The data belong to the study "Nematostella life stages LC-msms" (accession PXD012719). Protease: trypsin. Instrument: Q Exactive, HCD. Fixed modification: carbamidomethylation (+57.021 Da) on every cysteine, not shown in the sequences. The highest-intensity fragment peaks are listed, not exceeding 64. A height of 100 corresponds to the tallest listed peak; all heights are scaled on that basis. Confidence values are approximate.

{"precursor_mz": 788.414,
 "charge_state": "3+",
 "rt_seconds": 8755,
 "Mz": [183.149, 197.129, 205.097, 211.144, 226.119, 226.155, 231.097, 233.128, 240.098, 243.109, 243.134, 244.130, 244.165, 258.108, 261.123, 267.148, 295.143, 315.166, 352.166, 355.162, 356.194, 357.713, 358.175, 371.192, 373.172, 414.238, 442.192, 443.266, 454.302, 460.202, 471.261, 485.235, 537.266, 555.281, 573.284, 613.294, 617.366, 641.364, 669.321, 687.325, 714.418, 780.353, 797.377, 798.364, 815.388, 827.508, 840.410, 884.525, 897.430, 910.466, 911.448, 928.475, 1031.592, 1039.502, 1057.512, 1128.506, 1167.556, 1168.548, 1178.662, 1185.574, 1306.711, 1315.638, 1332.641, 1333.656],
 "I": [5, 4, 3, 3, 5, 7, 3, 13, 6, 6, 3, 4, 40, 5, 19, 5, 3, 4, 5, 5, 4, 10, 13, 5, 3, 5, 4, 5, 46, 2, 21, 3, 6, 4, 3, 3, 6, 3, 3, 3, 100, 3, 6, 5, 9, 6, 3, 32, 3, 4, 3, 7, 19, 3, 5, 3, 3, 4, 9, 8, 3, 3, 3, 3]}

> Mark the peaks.
244.165,y2 +PK
454.302,y4 +PL
617.366,y5 +Y
714.418,y6 +P
357.713,y6++
827.508,y7 +I
884.525,y8 +G
1031.592,y9 +F
1178.662,y10 +F
1306.711,y11 +Q
244.130,b3 +AAT
373.172,b4 +E
460.202,b5 +S
573.284,b6 +L
687.325,b7 +N
815.388,b8 +Q
928.475,b9 +L
1057.512,b10 +E
1185.574,b11 +Q
1332.641,b12 +F
226.155,y2-H2O
226.119,b3-H2O
355.162,b4-H2O
442.192,b5-H2O
555.281,b6-H2O
669.321,b7-H2O
797.377,b8-H2O
798.364,b8-NH3
910.466,b9-H2O
911.448,b9-NH3
1039.502,b10-H2O
1167.556,b11-H2O
1168.548,b11-NH3
183.149,IP-CO internal
205.097,FG internal
211.144,IP internal
231.097,TE internal
233.128,PY-CO internal
240.098,EQ-H2O internal
243.109,NQ internal
243.134,LE internal
258.108,EQ internal
261.123,PY internal
267.148,FF-CO internal
295.143,FF internal
315.166,SLN internal
352.166,FFG internal
356.194,LNQ internal
358.175,PYP internal
371.192,QLE internal
471.261,IPYP internal
485.235,NQLE internal
1333.656,b12 isotope

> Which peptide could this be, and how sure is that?
1. AATESLNQLEQFFGIPYPLPK, probability 0.99

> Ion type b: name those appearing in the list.
b3, b4, b5, b6, b7, b8, b9, b10, b11 and b12.